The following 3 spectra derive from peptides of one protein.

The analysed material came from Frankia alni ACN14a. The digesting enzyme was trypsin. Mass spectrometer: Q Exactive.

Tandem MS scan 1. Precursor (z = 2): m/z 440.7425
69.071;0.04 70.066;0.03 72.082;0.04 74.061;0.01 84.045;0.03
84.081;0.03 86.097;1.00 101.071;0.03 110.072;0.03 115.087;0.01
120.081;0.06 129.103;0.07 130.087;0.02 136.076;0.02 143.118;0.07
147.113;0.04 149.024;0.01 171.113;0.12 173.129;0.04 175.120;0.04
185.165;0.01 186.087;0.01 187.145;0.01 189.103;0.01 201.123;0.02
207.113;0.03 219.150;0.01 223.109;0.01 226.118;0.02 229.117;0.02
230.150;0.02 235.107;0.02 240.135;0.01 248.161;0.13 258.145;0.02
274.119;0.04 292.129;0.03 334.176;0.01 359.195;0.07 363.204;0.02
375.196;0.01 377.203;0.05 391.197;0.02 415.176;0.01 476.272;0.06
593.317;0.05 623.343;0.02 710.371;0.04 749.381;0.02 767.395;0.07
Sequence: IGSFVETK
Confidence in the match: almost certain, 99%
Peak annotations:
immonium V: 72.082
immonium T: 74.061
immonium E-H2O: 84.045
immonium K-NH3: 84.081
immonium L/I: 86.097
immonium F: 120.081
y1-H2O: 129.103
y1-NH3: 130.087
a2: 143.118
y1: 147.113
b2: 171.113
int(VE-CO): 201.123
int(SF-CO): 207.113
int(VE): 229.117
a3: 230.150
int(SF): 235.107
b3-H2O: 240.135
y2: 248.161
b3: 258.145
int(GSF-H2O): 274.119
int(GSF): 292.129
int(SFV): 334.176
y3-H2O: 359.195
y7-H2O^2+: 375.196
y3: 377.203
int(GSFV): 391.197
y4: 476.272
y5: 623.343
y6: 710.371
y7-H2O: 749.381
y7: 767.395

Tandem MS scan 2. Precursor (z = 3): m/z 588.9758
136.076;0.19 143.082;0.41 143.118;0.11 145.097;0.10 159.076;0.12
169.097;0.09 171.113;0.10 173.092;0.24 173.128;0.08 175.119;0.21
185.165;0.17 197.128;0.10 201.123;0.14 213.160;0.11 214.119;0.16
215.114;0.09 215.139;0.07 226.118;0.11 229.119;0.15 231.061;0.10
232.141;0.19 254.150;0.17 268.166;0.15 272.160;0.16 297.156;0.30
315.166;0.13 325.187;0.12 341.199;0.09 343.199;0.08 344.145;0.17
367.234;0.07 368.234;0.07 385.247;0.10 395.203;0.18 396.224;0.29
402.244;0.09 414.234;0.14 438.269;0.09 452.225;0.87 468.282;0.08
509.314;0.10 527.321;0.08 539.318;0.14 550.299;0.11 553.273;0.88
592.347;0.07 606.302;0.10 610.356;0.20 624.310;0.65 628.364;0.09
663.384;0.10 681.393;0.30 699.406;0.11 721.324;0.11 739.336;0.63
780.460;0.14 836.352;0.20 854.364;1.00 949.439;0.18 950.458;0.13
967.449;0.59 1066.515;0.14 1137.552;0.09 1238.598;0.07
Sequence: AAATVLTAVLDDATGYGR
Confidence in the match: almost certain, 99%
Peak annotations:
immonium Y: 136.076
b2: 143.082
int(AV-CO): 143.118
int(AT-CO): 145.097
int(TG): 159.076
int(AV): 171.113
int(AT): 173.092
int(TV-CO): 173.128
y1: 175.119
int(VL-CO): 185.165
int(LT-H2O): 197.128
int(TV): 201.123
int(VL): 213.160
b3: 214.119
y2-NH3: 215.114
int(LT): 215.139
int(LD): 229.119
int(DD): 231.061
y2: 232.141
int(ATV-H2O): 254.150
int(ATV): 272.160
b4-H2O: 297.156
b4: 315.166
int(AATV): 343.199
int(LDD): 344.145
int(ATVL): 385.247
y3: 395.203
b5-H2O: 396.224
b5: 414.234
y4: 452.225
b6: 527.321
y5: 553.273
y6-H2O: 606.302
b7-H2O: 610.356
y6: 624.310
b7: 628.364
b8-H2O: 681.393
b8: 699.406
y7-H2O: 721.324
y7: 739.336
b9-H2O: 780.460
y8-H2O: 836.352
y8: 854.364
y9-H2O: 949.439
y9: 967.449
y10: 1066.515
y11: 1137.552
y12: 1238.598

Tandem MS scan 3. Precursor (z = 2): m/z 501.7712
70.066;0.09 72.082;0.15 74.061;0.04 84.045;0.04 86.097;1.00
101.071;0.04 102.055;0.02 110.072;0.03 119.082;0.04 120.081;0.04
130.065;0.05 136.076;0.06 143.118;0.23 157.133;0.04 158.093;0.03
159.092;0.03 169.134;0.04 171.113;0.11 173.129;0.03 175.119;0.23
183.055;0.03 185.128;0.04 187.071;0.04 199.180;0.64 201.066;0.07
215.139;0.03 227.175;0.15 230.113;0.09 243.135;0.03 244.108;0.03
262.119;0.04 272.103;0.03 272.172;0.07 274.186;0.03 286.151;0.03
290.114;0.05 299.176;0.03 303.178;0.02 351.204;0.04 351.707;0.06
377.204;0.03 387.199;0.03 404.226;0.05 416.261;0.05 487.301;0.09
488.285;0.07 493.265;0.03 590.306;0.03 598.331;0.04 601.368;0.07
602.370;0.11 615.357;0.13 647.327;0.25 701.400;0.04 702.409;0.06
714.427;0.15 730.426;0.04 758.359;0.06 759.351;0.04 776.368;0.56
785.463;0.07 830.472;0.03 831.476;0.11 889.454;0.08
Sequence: IIEGWTQR
Confidence in the match: almost certain, 99%
Peak annotations:
immonium T: 74.061
immonium E-H2O: 84.045
immonium L/I: 86.097
immonium Q: 101.071
immonium E: 102.055
y1-NH3: 158.093
immonium W: 159.092
y1: 175.119
int(EG): 187.071
a2: 199.180
int(IE-CO): 215.139
b2: 227.175
int(TQ): 230.113
int(IE): 243.135
int(GW): 244.108
y2-NH3: 286.151
y2: 303.178
y3-NH3: 387.199
y3: 404.226
prec-NH3^2+: 493.265
y4: 590.306
y5: 647.327
y6-H2O: 758.359
y6: 776.368
y7: 889.454

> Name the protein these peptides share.
Bifunctional protein GlmU (glmU, Q0RCC2).

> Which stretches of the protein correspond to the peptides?
AAATVLTAVLDDATGYGR (106-123), IGSFVETK (326-333), IIEGWTQR (427-434).

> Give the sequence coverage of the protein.
The coverage comes to 34 of 545 residues, or 6%.